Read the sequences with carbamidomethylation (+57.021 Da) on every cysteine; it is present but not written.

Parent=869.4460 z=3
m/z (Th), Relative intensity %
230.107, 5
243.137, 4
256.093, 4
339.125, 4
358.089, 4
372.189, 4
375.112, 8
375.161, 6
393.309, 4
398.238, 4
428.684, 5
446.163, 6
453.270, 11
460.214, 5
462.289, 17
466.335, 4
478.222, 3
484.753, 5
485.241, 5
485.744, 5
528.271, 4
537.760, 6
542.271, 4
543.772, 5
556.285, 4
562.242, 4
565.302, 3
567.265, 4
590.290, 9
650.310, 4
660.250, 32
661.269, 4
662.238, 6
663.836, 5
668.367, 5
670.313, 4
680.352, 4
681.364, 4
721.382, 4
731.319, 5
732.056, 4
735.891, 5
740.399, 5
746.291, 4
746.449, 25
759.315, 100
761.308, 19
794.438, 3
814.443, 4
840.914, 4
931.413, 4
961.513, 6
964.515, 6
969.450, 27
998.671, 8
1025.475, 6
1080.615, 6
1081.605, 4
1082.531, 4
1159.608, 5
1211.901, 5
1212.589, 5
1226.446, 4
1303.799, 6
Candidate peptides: {"M(+15.99)CLAAD(-18.01)VPLIESGTAGYLGQVTTIK": 0.35}
Marked peaks:
  462.289 y4
  746.449 y7
  660.250 b6
  759.315 b7
  969.450 b9
  1082.531 b10
  731.319 a7
  398.238 LGQV internal
  453.270 PLIE internal

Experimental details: Sample source (organism): Mus musculus. Experimental condition: material: sperm from caudal epididymis; time: 8 weeks old; multiplexed genotypes: Tmem232 knockout and wild type. Protein cleavage by trypsin. The peptides were measured on timsTOF Pro. Fragments with a clear isotope pattern were recalculated as singly charged ions.